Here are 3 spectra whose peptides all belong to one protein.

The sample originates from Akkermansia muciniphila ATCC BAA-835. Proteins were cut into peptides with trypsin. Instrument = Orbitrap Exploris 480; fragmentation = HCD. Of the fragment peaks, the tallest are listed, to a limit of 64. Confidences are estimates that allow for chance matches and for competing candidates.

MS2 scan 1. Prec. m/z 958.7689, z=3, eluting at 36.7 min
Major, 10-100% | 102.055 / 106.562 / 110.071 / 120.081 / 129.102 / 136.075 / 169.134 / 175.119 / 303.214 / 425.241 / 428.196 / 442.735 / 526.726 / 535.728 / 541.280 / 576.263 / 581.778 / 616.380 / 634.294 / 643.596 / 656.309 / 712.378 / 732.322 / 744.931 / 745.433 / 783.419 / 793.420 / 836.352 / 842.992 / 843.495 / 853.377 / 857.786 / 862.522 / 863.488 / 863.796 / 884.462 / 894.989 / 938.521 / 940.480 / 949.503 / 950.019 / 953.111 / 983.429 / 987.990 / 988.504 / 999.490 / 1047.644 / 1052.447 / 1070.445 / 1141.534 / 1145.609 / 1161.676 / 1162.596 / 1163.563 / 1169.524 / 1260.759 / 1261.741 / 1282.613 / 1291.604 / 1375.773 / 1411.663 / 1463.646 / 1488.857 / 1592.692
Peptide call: GGRFTDSDFSVLEGDEYDTAFFDKR
Probability correct: 0.99
Matched peaks: 102.055 is imm E | 120.081 is imm F | 136.075 is imm Y | 175.119 is y1 | 303.214 is y2 | 442.735 is y7++ | 526.726 is b10-H2O++ | 535.728 is b10++ | 576.263 is b11-H2O++ | 581.778 is y9++ | 634.294 is b6 | 712.378 is y5 | 732.322 is y12++ | 783.419 is y6 | 836.352 is b8 | 853.377 is y14++ | 884.462 is y7 | 983.429 is b9 | 999.490 is y8 | 1052.447 is b10-H2O | 1070.445 is b10 | 1141.534 is a11 | 1169.524 is b11 | 1282.613 is b12 | 1291.604 is y10 | 1411.663 is b13 | 1463.646 is y12 | 1592.692 is y13

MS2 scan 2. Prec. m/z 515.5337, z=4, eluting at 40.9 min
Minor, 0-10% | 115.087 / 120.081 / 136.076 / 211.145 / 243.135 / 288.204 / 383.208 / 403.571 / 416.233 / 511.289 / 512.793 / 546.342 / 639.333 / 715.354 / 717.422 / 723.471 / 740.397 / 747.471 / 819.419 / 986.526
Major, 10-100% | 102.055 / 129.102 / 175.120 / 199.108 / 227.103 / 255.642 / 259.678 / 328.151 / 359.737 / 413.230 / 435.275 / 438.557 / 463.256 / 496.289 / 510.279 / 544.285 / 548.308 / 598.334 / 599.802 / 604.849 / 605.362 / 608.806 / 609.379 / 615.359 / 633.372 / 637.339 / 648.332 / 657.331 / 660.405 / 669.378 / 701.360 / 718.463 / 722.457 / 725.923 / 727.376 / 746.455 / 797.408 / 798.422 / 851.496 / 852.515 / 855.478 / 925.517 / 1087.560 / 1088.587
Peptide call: LRYLSLPETMKEYFLR
Probability correct: 0.99
Matched peaks: 102.055 is imm E | 120.081 is imm F | 136.076 is imm Y | 175.120 is y1 | 199.108 is int. PE-CO | 211.145 is int. LP | 227.103 is int. PE | 288.204 is y2 | 328.151 is int. PET | 416.233 is b3-NH3 | 435.275 is y3 | 438.557 is y10+++ | 544.285 is y8++ | 546.342 is b4 | 598.334 is y4 | 599.802 is y9-H2O++ | 608.806 is y9++ | 615.359 is b5-H2O | 633.372 is b5 | 648.332 is y10-H2O++ | 657.331 is y10++ | 718.463 is a6 | 727.376 is y5 | 746.455 is b6 | 855.478 is y6 | 986.526 is y7 | 1087.560 is y8
Likely also present: RPELLLELAVKGMVPHTR/4 at m/z 515.55, with 496.289 is b4 | 510.279 is y4 | 722.457 is b6 | 797.408 is y7 | 851.496 is b7

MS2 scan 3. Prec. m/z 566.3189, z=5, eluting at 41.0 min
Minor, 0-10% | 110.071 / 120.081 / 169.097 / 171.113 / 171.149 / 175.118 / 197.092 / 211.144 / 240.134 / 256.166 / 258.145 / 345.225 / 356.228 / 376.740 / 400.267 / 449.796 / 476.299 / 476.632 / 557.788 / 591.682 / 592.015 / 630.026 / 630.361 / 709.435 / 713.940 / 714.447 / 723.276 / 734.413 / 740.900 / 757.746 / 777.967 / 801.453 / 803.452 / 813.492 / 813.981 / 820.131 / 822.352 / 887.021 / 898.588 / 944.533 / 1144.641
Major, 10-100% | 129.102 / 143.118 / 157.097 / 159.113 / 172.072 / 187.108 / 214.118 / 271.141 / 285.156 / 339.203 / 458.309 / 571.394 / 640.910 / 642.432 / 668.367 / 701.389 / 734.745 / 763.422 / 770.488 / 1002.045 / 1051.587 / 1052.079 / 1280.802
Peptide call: GVVNGISVVDDFAHHPTAIKQAILGLR
Probability correct: 0.99
Matched peaks: 110.071 is imm H | 120.081 is imm F | 129.102 is a2 | 143.118 is int. GI-CO | 157.097 is b2 | 159.113 is int. SV-CO | 169.097 is int. SV-H2O | 171.113 is int. GI | 172.072 is int. NG | 175.118 is y1 | 187.108 is int. SV | 214.118 is int. VN | 240.134 is int. GIS-H2O | 256.166 is b3 | 258.145 is int. GIS | 271.141 is int. VNG | 285.156 is int. NGI | 345.225 is y3 | 449.796 is y8++ | 458.309 is y4 | 571.394 is y5 | 591.682 is y16+++ | 592.015 is y16+++ M+1 | 630.026 is y17+++ | 630.361 is y17+++ M+1 | 640.910 is y12++ | 642.432 is y6 | 668.367 is y18+++ | 701.389 is y19+++ | 709.435 is y13++ | 734.413 is y20+++ | 734.745 is y20+++ M+1 | 763.422 is y21+++ | 770.488 is y7 | 777.967 is y14++ | 813.492 is y15++ | 820.131 is y23+++ | 887.021 is y16++ | 898.588 is y8 | 944.533 is y17++ | 1002.045 is y18++ | 1051.587 is y19++ | 1144.641 is y21++ | 1280.802 is y12

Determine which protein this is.
UDP-N-acetylmuramate (Amuc_0681, B2UPY3).

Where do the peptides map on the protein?
LRYLSLPETMKEYFLR (88-103), GGRFTDSDFSVLEGDEYDTAFFDKR (148-172), GVVNGISVVDDFAHHPTAIKQAILGLR (319-345).

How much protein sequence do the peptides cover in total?
Coverage 15% (68/460 residues).